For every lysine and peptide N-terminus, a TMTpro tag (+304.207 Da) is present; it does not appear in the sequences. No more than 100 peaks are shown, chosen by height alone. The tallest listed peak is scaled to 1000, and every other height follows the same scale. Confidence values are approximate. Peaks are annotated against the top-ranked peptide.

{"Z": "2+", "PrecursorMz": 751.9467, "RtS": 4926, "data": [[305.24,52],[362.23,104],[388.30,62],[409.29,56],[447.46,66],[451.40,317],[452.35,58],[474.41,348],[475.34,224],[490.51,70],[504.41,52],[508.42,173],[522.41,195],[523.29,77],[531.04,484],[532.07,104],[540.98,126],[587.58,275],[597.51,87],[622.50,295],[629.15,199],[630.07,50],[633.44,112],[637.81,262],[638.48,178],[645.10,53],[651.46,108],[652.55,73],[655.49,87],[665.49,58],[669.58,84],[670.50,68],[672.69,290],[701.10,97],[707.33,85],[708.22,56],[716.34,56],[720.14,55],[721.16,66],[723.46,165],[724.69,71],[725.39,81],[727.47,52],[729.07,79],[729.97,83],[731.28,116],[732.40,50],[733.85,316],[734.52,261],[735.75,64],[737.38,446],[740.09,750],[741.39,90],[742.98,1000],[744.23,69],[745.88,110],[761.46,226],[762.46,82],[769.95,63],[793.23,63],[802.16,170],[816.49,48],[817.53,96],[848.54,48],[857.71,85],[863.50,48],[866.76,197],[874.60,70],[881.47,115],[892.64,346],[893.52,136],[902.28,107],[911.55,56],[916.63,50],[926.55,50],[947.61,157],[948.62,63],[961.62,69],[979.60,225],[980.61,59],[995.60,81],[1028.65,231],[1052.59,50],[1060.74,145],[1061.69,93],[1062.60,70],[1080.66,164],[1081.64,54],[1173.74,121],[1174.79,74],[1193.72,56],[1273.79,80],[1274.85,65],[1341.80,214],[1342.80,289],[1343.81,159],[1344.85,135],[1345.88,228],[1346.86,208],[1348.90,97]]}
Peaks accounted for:
ion	m/z
prec-H2O 2+	742.98
y(1)	451.40
b(3)	622.50
y(6)	1028.65
y(3)-NH3	638.48
y(2)	508.42
y(5)	881.47
b(1)	362.23
y(3)	655.49
b(6)	995.60
y(2)-H2O	490.51
a(2)	447.46
y(1) isotope	452.35
b(7)	1052.59
y(5)-H2O	863.50
b(5)	848.54
Rank 1: GIFEPFGK
Posterior probability: 95%
Mods: only the fixed ones
Molecular formula: C60[13C]14H113N11[15N]4O17
Precursor mass error: -0.1 ppm
Backbone bonds with an ion: 6 of 7
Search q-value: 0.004
Protein match: Caper, isoform A (Caper, Q9VM49)
Position in protein: 353-360
Protein's organism: Drosophila melanogaster
Residues whose order the peaks leave open: E4-P5

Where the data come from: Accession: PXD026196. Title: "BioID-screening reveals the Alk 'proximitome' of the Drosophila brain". Sampled organism(s): Drosophila melanogaster. The study maps proteins in proximity to the receptor tyrosine kinase Alk in the Drosophila larval brain by in vivo proximity labelling with BirA*, TurboID and miniTurbo fused to endogenous Alk via CRISPR/Cas9 knock-in. Biotinylated proteins were enriched on streptavidin and quantified by multiplexed TMTpro LC-MS/MS against control brains. The protease used was trypsin. Fragmentation: CID; instrument: Orbitrap Fusion Lumos. Fragment masses are of low resolution, good to about 0.5 m/z.